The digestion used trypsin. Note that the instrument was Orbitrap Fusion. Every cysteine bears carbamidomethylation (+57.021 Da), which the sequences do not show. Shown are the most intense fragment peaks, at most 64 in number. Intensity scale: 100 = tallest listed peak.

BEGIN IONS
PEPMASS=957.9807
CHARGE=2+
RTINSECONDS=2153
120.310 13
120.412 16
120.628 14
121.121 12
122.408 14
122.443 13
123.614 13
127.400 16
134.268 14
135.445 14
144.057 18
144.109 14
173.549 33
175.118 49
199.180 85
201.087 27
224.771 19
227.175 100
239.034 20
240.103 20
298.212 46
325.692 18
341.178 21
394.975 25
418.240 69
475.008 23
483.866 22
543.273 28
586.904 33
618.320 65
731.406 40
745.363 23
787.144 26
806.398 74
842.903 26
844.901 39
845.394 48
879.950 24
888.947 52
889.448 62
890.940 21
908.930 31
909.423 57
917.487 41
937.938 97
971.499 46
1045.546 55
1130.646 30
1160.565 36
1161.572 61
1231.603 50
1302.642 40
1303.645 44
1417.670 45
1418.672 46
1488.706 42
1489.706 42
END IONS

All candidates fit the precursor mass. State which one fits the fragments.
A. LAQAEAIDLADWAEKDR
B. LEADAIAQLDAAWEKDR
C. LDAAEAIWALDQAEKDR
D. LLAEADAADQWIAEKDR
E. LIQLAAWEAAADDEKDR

The answer is D. Counting the matched b and y ions gives 3 for A, 4 for B, 5 for C, 14 for D and 4 for E.

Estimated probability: 0.99
Identified fragments: 175.118 -> y1+ | 199.180 -> a2+ | 227.175 -> b2+ | 298.212 -> b3+ | 418.240 -> y3+ | 618.320 -> y5+ | 731.406 -> y6+ | 844.901 -> y15++ | 917.487 -> y7+ | 1045.546 -> y8+ | 1160.565 -> y9+ | 1231.603 -> y10+ | 1302.642 -> y11+ | 1303.645 -> y11+ 13C | 1417.670 -> y12+ | 1418.672 -> y12+ 13C | 1488.706 -> y13+ | 1489.706 -> y13+ 13C